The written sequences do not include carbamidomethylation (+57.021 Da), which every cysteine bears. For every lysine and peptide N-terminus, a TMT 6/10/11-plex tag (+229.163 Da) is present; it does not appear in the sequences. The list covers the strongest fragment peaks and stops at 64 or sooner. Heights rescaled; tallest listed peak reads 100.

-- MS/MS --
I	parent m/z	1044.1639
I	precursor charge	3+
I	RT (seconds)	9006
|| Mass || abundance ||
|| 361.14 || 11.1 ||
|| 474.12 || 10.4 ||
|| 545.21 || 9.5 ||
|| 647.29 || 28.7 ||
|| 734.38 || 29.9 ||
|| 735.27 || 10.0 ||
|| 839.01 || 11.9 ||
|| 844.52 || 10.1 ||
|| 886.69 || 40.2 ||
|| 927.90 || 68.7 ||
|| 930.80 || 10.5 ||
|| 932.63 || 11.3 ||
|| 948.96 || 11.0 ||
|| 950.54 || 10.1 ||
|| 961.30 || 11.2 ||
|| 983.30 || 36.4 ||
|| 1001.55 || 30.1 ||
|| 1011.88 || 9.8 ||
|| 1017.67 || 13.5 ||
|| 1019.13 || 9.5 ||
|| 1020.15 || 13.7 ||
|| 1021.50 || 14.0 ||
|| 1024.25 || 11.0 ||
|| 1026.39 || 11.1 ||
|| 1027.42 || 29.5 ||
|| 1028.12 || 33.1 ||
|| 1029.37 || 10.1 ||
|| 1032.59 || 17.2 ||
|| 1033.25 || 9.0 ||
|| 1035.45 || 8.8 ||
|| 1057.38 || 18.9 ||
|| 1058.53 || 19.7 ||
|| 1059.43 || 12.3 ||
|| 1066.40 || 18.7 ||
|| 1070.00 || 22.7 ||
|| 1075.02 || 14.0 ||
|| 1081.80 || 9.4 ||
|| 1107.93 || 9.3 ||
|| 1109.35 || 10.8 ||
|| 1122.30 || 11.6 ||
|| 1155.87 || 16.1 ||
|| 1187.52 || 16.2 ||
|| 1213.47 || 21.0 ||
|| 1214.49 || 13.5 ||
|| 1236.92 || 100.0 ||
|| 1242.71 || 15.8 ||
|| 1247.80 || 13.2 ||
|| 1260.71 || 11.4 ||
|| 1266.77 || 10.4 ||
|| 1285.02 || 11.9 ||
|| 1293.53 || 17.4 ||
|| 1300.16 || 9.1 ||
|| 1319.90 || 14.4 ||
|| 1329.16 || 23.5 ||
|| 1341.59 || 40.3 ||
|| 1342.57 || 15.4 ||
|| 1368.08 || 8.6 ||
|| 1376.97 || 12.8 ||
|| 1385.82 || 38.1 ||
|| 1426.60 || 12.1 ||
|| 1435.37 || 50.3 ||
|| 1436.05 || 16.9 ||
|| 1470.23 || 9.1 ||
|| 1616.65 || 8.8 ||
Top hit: GCTVSPQVEDSEGTIQFDGEGYALVSR
Probability: 90%
Elemental formula: C130[13C]4H209N34[15N]O49S; Calculated mass: 3129.4764 Da; Mass error: -2.1 ppm; From protein: Laminin subunit alpha-2 (LAMA2, P24043); Protein positions: 2327-2353; Protein's organism: Homo sapiens; Measured neutral mass: 3129.470 Da
Fragment assignments: 361.14 is y_3 | 474.12 is y_4 | 545.21 is y_5 | 1066.40 is y_10 | 1213.47 is y_11 | 1341.59 is y_12 | 1242.71 is y_23²⁺ | 647.29 is b_4 | 734.38 is b_5 | 1058.53 is b_8 | 1187.52 is b_9 | 839.01 is b_14²⁺ | 1033.25 is b_17²⁺ | 1293.53 is b_22²⁺ | 1329.16 is b_23²⁺ | 1385.82 is b_24²⁺ | 1435.37 is b_25²⁺ | 1028.12 is y_19-H2O²⁺ | 950.54 is b_16-H2O²⁺ | 735.27 is b_5 M+1 | 1059.43 is b_8 M+1 | 1214.49 is y_11 M+1

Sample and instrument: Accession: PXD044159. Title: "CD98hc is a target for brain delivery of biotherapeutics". The sample was prepared from Homo sapiens. The protease used was trypsin. Setup: Orbitrap Fusion, CID. Fragment masses are of low resolution, good to about 0.5 m/z.